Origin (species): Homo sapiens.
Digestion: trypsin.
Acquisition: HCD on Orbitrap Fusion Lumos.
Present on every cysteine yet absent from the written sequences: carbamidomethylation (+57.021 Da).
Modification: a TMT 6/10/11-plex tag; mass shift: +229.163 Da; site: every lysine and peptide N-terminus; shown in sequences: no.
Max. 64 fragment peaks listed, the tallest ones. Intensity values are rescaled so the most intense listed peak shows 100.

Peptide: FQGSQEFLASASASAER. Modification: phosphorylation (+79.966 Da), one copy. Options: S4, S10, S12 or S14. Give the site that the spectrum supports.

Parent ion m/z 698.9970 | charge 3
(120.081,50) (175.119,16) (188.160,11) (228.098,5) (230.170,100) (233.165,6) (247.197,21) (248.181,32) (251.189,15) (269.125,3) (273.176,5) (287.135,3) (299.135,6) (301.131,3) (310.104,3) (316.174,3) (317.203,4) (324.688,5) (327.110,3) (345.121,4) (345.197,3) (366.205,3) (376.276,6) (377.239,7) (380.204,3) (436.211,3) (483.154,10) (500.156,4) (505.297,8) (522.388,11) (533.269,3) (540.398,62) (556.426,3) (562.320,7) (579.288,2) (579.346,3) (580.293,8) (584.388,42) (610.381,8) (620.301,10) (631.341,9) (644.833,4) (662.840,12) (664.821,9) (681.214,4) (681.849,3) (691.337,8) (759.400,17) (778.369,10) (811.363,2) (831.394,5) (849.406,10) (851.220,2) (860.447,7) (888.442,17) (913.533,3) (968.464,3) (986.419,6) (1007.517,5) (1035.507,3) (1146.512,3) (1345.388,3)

The modification resides on S4; written in full, FQGS(+79.97)QEFLASASASAER. A fit to y8 at 778.369, y9 at 849.406 and b6 at 986.419 is obtained with S4 and not with S10. Agreement with y6 at 620.301, y8 at 778.369 and y9 at 849.406 is found for S4 but not for S12. The assignment to S4 agrees with y6 at 620.301, y8 at 778.369 and y9 at 849.406, while the assignment to S14 does not.

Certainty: 0.99
Ion assignments:
230.17: cleaved tag
120.08: F immonium
888.44: b6-H3PO4
759.40: b5-H3PO4
175.12: y1
620.30: y6
849.41: y9
778.37: y8
631.34: b4-H3PO4
505.30: b2
691.34: y7
377.24: b1
562.32: b3
986.42: b6
831.39: y9-H2O
287.14: y2-NH3
533.27: y5
1035.51: b7-H3PO4